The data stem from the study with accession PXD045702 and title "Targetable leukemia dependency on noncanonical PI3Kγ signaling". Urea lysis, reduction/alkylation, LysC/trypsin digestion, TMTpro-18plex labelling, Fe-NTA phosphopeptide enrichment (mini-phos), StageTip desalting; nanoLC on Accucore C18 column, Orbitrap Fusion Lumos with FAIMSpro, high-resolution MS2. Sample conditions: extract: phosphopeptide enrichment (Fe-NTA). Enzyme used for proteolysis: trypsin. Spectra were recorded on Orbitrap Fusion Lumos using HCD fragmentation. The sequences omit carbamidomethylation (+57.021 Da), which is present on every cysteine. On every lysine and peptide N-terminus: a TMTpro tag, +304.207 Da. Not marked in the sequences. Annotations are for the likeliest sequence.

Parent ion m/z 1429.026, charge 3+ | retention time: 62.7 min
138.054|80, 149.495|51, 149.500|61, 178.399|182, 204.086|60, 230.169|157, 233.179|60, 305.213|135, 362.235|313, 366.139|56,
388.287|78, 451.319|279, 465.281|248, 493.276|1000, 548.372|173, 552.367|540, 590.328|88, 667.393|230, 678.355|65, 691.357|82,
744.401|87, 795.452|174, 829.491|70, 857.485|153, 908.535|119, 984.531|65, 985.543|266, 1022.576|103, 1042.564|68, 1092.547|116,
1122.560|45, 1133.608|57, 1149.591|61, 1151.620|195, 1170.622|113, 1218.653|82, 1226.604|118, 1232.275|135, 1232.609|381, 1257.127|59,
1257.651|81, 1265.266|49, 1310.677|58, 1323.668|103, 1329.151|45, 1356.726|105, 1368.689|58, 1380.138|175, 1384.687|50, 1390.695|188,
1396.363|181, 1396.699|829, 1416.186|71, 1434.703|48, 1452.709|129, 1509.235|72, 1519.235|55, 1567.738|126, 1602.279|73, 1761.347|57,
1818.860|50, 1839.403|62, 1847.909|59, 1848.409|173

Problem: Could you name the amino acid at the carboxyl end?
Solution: K, lysine.

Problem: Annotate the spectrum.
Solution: [(451.319, "y1"), (552.367, "y2"), (667.393, "y3"), (795.452, "y4"), (908.535, "y5"), (1022.576, "y6"), (1151.620, "y7"), (1323.668, "y9"), (1452.709, "y10"), (1567.738, "y11"), (362.235, "b1"), (493.276, "b2"), (590.328, "b3"), (744.401, "b5"), (857.485, "b6"), (985.543, "b7"), (1042.564, "b8"), (1170.622, "b9"), (1257.651, "b10"), (1356.726, "b11"), (1218.653, "b19++"), (1133.608, "y7-H2O"), (1434.703, "y10-H2O"), (1092.547, "y14-H3PO4++"), (1257.127, "y17-H3PO4++"), (1329.151, "y19-H3PO4++"), (1416.186, "y21-H3PO4++"), (1509.235, "y23-H3PO4++"), (1847.909, "y30-H3PO4++"), (1310.677, "b21-H3PO4++"), (465.281, "a2"), (829.491, "a6"), (1396.363, "precursor-H3PO4+++"), (305.213, "whole tag"), (1396.699, "precursor-H3PO4+++ M+1"), (1848.409, "y30-H3PO4++ M+1")]

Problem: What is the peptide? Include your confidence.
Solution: GMPPGLQGQSVSSGSSEIKS[Phospho]DDEGDENLQDTK
Confidence in the match: probable
Next best: GMPPGLQGQSVSSGSS[Phospho]EIKSDDEGDENLQDTK (outside chance)

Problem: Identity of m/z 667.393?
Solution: The m/z 667.393 peak is y3, meaning the last 3 residues (DTK), charge 1+.

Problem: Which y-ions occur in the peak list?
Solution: y1, y2, y3, y4, y5, y6, y7, y9, y10 and y11.

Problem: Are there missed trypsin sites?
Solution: The enzyme failed to cut after K19, giving a count of 1.

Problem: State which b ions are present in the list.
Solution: b1, b2, b3, b5, b6, b7, b8, b9, b10, b11 and b19.